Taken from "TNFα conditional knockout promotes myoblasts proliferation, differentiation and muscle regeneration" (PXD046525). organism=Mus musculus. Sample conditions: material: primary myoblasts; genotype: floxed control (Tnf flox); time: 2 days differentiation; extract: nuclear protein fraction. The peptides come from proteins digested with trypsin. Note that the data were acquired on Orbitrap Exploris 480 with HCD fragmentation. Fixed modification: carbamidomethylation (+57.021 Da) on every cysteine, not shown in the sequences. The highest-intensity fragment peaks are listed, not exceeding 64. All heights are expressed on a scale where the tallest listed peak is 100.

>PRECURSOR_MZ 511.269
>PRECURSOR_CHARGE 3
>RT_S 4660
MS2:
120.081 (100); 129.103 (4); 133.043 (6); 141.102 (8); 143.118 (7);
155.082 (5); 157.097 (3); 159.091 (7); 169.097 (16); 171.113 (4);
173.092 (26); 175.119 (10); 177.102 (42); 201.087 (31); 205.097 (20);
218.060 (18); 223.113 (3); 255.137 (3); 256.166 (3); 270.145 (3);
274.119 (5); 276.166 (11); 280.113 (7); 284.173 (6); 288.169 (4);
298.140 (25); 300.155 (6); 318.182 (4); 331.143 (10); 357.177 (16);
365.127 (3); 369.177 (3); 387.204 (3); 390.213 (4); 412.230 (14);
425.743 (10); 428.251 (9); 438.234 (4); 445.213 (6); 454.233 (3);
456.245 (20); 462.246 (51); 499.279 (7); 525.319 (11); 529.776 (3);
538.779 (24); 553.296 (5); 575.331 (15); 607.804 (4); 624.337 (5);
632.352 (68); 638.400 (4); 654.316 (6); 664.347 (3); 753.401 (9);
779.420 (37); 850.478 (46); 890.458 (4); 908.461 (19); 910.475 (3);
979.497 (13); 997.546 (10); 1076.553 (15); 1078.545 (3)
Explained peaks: 175.119 (y1 +R); 276.166 (y2 +T); 462.246 (y3 +W); 575.331 (y4 +I); 288.169 (y4^2); 632.352 (y5 +G); 779.420 (y6 +F); 390.213 (y6^2); 908.461 (y7 +E); 979.497 (y8 +A); 1076.553 (y9 +P); 538.779 (y9^2); 201.087 (b2 +AE); 300.155 (b3 +V); 357.177 (b4 +G); 456.245 (b5 +V); 553.296 (b6 +P); 624.337 (b7 +A); 223.113 (y3-17^2); 890.458 (y7-18); 529.776 (y9-18^2); 438.234 (b5-18); 173.092 (a2); 428.251 (a5); 129.103 (internal-VG-28); 141.102 (internal-PA-28); 143.118 (internal-GI-28); 157.097 (internal-VG); 169.097 (internal-PA); 171.113 (internal-GI); 256.166 (internal-VGV); 298.140 (internal-PAE); 120.081 (immonium F); 159.091 (immonium W)
Leading candidate: AEVGVPAEFGIWTR
Chance of being right: 99%
PTMs: none
Molecular formula: C71H106N18O20
Calculated mass: 1530.7831 Da
Matched intensity: 68%
Bonds covered: 12 of 13
Organism: Mus musculus
Measured neutral mass: 1530.785 Da
Order not shown by the fragments: A1-E2
Further peaks fit a co-eluting peptide: GFLGCFPDIIGAHK (3+, m/z 511.26): 205.097 (b2); 284.173 (y2); 318.182 (b3); 412.230 (y4); 638.400 (y6); 850.478 (y8); 997.546 (y9)